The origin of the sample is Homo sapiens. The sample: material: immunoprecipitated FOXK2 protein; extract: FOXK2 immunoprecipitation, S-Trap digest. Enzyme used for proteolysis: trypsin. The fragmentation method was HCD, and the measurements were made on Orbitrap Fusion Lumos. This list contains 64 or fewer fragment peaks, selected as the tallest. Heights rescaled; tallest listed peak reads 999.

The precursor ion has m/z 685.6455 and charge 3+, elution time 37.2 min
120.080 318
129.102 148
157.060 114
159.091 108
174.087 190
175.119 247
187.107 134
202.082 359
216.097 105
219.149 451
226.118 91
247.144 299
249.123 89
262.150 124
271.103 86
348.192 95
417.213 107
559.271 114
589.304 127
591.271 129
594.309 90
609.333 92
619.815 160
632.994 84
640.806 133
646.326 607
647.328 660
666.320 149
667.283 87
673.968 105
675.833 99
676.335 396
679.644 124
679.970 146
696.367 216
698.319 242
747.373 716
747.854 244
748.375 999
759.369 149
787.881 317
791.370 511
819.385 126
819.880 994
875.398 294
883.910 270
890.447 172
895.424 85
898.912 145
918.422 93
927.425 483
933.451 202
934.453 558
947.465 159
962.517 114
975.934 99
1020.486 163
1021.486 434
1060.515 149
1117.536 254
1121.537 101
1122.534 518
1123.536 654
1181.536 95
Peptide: NSSQGSVDVSM[Oxidation]GH[Carbamidomethyl]SSFISR - medium, 75%
Observed mass: 2053.915 Da
Interpreted peaks:
120.080 318 immonium F
129.102 148 unknown
157.060 114 unknown
159.091 108 unknown
174.087 190 a2
175.119 247 y1
187.107 134 unknown
202.082 359 b2
216.097 105 unknown
219.149 451 unknown
226.118 91 unknown
247.144 299 unknown
249.123 89 unknown
262.150 124 y2
271.103 86 b3-H2O
348.192 95 SFI internal
417.213 107 unknown
559.271 114 y10-CH4SO++
589.304 127 unknown
591.271 129 y10++
594.309 90 unknown
609.333 92 y5
619.815 160 unknown
632.994 84 unknown
640.806 133 y11++
646.326 607 unknown
647.328 660 unknown
666.320 149 y12-CH4SO++
667.283 87 unknown
673.968 105 unknown
675.833 99 unknown
676.335 396 unknown
679.644 124 parent-H2O+++
679.970 146 parent-NH3+++
696.367 216 y6
698.319 242 y12++
747.373 716 unknown
747.854 244 y13++
748.375 999 unknown
759.369 149 y14-CH4SO++
787.881 317 y15-CH4SO++
791.370 511 y14++
819.385 126 unknown
819.880 994 y15++
875.398 294 y16-NH3++
883.910 270 y16++
890.447 172 y7
895.424 85 y17-CH4SO++
898.912 145 unknown
918.422 93 y17-H2O++
927.425 483 y17++
933.451 202 unknown
934.453 558 unknown
947.465 159 y8
962.517 114 unknown
975.934 99 unknown
1020.486 163 unknown
1021.486 434 unknown
1060.515 149 unknown
1117.536 254 y10-CH4SO
1121.537 101 unknown
1122.534 518 unknown
1123.536 654 unknown
1181.536 95 y10